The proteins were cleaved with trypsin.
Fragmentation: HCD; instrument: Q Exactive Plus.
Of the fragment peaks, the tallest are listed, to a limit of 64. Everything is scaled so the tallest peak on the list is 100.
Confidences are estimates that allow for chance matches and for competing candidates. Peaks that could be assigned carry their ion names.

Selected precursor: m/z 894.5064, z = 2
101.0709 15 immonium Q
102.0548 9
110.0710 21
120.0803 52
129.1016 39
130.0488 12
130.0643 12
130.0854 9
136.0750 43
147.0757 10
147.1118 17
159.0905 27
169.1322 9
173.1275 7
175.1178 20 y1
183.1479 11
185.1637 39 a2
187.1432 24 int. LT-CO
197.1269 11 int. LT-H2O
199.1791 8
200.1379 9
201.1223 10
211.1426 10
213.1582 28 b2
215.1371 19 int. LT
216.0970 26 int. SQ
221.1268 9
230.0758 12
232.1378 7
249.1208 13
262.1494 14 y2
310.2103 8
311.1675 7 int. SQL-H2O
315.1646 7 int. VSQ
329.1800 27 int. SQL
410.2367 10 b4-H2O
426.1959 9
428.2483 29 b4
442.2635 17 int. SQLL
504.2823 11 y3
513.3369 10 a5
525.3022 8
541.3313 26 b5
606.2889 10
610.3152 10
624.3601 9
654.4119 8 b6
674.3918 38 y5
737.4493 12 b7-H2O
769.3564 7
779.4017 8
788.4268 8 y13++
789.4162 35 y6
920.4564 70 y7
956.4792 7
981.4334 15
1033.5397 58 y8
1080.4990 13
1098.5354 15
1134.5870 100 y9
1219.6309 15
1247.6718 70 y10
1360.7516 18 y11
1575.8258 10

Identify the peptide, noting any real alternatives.
IVSQLLTLMDGLK[+114.0429]SR
Confidence in the match: 99%